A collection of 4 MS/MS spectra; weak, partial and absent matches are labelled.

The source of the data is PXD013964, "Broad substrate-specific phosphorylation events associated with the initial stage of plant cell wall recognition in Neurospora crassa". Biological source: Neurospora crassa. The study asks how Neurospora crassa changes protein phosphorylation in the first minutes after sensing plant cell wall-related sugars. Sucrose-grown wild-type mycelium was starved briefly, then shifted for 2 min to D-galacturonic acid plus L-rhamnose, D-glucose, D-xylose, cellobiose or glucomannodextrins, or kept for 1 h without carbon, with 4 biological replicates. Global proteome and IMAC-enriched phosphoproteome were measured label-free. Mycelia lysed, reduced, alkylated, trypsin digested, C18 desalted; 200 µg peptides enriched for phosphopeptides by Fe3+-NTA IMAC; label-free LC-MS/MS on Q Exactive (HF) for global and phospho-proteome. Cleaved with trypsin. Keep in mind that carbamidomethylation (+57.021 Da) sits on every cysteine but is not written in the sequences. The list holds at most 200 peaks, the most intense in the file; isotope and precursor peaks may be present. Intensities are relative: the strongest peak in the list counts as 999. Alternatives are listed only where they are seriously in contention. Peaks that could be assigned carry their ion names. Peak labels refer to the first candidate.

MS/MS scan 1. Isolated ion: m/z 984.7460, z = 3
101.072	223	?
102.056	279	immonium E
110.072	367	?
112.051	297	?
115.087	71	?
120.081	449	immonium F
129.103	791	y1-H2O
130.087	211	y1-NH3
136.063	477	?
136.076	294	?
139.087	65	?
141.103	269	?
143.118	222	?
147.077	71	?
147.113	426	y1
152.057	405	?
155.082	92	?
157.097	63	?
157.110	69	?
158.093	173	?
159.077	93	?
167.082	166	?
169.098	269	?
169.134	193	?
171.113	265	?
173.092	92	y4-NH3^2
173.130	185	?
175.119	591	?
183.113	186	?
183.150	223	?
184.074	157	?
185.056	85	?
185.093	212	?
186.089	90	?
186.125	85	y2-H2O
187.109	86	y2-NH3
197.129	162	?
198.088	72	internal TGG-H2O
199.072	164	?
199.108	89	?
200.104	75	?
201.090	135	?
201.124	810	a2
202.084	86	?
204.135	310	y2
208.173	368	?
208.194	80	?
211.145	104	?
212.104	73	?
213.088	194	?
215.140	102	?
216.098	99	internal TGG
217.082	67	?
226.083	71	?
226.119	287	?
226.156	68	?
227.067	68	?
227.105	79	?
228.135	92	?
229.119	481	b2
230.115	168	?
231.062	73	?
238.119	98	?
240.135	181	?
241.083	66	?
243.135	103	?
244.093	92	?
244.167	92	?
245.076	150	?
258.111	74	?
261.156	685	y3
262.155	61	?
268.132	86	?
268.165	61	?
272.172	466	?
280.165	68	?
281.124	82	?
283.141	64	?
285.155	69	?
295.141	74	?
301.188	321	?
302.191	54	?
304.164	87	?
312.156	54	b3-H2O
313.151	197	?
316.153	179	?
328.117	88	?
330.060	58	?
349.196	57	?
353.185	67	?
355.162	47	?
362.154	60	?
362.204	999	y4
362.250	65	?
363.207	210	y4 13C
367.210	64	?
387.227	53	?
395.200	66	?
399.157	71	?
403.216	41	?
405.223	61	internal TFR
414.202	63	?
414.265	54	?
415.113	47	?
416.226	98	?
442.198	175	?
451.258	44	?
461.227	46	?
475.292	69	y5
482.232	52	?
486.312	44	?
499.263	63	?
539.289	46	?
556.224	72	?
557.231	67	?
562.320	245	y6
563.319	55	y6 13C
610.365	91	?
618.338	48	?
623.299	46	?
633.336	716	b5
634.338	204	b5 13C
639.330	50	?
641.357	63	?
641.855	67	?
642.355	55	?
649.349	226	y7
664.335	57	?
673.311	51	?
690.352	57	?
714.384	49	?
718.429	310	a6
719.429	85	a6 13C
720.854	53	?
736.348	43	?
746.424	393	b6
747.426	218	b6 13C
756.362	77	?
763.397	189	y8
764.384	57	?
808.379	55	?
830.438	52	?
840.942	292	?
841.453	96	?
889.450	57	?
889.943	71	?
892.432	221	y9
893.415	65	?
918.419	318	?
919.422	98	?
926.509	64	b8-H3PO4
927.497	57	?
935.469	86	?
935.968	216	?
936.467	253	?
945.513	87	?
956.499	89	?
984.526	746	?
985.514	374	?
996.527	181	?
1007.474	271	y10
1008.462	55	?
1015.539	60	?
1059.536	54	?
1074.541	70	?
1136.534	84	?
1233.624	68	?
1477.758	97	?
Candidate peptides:
  VETFRIPT[+79.9663]NEDSDDDEDENSSITGGK selected as M+2, 65%
  VETFRIPTNEDS[+79.9663]DDDEDENSSITGGK selected as M+2, 20%
The site of the modification is ambiguous.
Source protein: WD repeat-containing protein jip5 (jip5, Q7S4F7)

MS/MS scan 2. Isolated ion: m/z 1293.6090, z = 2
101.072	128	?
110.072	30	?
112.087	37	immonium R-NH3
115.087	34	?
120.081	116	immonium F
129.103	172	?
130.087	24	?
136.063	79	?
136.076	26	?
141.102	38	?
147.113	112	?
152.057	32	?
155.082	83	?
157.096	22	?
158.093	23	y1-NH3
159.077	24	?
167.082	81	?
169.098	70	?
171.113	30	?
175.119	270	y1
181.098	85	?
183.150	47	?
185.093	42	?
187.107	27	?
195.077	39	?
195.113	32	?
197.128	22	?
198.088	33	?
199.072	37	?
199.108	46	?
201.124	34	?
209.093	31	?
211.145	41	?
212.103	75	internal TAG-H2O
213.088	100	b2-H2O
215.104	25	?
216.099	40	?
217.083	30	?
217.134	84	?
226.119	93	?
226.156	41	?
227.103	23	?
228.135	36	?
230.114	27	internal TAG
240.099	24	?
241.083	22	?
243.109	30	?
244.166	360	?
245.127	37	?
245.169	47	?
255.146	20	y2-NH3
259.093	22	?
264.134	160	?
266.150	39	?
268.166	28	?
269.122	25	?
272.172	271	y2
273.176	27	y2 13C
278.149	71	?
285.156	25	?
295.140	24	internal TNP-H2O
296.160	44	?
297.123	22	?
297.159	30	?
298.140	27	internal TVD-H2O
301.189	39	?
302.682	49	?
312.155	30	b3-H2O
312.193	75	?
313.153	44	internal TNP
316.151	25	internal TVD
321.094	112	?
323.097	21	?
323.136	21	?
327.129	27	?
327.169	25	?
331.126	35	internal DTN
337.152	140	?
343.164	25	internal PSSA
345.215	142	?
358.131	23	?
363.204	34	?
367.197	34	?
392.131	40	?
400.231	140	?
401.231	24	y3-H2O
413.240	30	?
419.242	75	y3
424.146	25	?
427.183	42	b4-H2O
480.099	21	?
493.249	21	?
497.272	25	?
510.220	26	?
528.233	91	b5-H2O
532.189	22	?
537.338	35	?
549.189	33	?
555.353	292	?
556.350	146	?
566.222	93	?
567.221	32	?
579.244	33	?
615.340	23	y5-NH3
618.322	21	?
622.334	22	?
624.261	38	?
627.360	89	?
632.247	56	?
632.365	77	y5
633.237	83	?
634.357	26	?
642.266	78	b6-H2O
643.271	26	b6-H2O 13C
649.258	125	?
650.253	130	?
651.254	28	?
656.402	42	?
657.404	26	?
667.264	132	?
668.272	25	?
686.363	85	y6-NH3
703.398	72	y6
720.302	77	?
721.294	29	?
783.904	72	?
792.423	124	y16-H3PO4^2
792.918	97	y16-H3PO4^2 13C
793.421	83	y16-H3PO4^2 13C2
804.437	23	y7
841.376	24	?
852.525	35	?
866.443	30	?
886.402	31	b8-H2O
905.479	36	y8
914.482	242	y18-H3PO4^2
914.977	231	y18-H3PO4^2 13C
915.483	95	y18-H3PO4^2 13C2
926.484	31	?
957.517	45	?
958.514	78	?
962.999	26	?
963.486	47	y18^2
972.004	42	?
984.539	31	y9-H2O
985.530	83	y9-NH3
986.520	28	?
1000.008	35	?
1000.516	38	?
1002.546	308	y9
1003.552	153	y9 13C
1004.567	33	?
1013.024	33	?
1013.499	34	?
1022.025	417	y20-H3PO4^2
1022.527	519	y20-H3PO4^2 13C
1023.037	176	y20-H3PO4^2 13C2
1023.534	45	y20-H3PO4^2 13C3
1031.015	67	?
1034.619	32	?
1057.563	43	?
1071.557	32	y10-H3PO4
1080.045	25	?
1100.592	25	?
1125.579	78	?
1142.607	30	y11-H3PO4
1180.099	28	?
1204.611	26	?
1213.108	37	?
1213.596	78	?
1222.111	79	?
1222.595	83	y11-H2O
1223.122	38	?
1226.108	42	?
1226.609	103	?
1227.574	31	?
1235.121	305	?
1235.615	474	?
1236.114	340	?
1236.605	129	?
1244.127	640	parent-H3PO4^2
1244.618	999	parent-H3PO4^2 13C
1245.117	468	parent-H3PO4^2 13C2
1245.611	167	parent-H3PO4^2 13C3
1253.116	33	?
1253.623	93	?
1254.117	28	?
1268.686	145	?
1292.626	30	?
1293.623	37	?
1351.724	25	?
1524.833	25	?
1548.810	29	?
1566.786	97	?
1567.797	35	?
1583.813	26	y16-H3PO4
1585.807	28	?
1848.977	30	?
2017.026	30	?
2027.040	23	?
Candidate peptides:
  ETVDTNPFPSSAVAS[+79.9663]PTTAGRFPR selected as M+1, 85%
Explained intensity: 44% | Bond coverage: 9 of 23 | Source protein: GYF domain-containing protein (NCU09657, Q7S266)

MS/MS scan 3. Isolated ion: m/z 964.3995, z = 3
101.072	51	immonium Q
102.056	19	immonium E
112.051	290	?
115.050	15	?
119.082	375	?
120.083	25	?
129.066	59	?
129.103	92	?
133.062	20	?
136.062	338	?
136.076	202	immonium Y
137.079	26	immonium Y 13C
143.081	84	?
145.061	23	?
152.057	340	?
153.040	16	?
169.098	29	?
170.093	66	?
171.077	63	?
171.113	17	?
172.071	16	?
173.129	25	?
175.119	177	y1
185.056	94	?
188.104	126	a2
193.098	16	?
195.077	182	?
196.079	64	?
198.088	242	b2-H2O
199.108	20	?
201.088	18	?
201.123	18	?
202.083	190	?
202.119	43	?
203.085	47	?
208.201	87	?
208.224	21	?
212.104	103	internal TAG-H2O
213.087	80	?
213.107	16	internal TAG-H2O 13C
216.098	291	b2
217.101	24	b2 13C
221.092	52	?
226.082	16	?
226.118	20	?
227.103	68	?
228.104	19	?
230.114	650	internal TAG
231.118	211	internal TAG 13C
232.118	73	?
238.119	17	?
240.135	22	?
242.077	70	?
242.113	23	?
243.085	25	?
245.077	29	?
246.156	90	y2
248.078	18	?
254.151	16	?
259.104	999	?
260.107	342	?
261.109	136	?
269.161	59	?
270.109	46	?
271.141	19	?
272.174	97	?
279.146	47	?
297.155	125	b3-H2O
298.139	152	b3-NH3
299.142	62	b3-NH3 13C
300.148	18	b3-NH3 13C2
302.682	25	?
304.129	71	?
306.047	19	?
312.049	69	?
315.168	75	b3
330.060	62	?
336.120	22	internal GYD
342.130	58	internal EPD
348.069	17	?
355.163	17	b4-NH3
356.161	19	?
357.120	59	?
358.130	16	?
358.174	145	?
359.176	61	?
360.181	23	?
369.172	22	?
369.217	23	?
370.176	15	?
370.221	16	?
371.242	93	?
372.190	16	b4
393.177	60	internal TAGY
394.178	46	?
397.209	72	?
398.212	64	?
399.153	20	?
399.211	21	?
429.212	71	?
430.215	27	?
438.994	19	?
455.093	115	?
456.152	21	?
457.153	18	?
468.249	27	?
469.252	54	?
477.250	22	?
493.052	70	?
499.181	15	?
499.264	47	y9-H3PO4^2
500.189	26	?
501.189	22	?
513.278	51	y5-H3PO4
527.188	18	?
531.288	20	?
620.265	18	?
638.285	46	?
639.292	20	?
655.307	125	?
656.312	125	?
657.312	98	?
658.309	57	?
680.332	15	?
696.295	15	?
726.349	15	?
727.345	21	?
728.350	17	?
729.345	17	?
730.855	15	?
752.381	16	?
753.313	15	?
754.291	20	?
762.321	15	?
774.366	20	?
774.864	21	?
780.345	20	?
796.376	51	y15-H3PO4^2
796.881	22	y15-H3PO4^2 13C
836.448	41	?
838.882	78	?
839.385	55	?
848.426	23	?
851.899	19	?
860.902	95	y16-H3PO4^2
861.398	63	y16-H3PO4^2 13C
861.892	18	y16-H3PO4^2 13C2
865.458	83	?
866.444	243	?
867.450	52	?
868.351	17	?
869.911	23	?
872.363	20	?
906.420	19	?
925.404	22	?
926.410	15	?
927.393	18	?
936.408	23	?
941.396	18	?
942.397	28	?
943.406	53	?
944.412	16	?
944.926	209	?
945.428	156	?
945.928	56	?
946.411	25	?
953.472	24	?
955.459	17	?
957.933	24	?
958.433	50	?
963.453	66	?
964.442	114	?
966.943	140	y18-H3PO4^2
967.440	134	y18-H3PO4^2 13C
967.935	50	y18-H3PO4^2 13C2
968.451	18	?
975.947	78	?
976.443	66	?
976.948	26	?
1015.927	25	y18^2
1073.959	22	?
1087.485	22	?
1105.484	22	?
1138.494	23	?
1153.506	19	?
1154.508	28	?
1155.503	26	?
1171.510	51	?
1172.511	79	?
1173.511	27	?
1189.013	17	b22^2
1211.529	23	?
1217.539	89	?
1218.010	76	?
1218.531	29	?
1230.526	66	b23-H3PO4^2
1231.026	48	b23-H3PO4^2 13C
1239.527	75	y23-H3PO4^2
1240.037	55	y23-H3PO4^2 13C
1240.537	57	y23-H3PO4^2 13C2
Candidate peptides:
  NTVGTEEEPDESTAGYDEQARPT[+79.9663]SAR selected as M+1, 60%
  NTVGTEEEPDESTAGYDEQARPTS[+79.9663]AR selected as M+1, 25%
The site of the modification is ambiguous.
Source protein: Histone acetyltransferase (hat-6, Q7S627)

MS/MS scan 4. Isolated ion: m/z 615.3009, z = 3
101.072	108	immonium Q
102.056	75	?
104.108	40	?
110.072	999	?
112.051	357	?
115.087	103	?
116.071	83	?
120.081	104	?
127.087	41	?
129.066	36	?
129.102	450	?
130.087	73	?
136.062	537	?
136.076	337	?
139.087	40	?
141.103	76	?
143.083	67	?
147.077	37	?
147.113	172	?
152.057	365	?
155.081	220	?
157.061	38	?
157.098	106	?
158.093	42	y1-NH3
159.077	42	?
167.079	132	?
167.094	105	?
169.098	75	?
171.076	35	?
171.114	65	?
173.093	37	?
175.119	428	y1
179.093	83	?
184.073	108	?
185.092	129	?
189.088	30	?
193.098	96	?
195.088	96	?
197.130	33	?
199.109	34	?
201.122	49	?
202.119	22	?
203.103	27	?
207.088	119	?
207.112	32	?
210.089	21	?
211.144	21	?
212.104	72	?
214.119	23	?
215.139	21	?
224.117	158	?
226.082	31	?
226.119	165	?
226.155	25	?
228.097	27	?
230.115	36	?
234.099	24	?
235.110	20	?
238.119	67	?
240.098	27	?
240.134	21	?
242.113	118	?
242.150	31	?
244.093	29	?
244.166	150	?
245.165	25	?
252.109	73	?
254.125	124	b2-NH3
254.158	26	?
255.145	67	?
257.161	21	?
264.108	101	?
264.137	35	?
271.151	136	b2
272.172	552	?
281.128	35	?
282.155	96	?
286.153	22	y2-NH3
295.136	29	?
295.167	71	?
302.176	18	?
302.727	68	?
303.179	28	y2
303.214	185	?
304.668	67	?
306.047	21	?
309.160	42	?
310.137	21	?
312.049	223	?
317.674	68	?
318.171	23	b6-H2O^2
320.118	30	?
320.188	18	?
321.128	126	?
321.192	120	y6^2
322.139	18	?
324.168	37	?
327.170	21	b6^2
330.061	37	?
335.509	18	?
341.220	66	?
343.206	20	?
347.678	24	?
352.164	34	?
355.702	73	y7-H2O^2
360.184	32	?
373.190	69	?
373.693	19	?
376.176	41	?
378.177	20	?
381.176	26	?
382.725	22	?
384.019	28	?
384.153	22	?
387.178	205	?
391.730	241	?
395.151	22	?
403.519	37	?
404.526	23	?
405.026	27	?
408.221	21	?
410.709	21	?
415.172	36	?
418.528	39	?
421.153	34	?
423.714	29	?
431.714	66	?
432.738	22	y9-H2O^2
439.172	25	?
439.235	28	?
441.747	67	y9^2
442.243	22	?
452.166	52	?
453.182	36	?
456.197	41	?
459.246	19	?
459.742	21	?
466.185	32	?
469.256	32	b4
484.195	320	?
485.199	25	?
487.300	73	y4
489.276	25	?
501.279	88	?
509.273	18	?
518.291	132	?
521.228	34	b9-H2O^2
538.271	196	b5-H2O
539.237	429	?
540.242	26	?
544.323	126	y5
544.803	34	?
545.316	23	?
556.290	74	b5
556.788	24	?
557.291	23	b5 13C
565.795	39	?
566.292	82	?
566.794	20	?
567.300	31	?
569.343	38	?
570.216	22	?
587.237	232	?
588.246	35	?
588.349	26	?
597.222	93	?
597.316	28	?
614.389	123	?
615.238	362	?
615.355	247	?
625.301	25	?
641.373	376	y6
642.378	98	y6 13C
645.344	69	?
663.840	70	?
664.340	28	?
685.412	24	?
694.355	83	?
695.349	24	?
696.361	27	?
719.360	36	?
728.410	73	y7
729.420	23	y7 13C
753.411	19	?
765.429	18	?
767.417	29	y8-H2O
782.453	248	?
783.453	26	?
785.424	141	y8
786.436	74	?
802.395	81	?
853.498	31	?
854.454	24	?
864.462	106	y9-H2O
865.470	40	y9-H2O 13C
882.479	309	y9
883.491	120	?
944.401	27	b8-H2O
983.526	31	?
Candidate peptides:
  NRPTSPQT[+79.9663]PGSPGALQR, 75%
  NRPTS[+79.9663]PQTPGSPGALQR, 15%
  NRPT[+79.9663]SPQTPGSPGALQR, 5%
The site of the modification is ambiguous.
Source protein: Uncharacterized protein (NCU07003, Q7SAE8)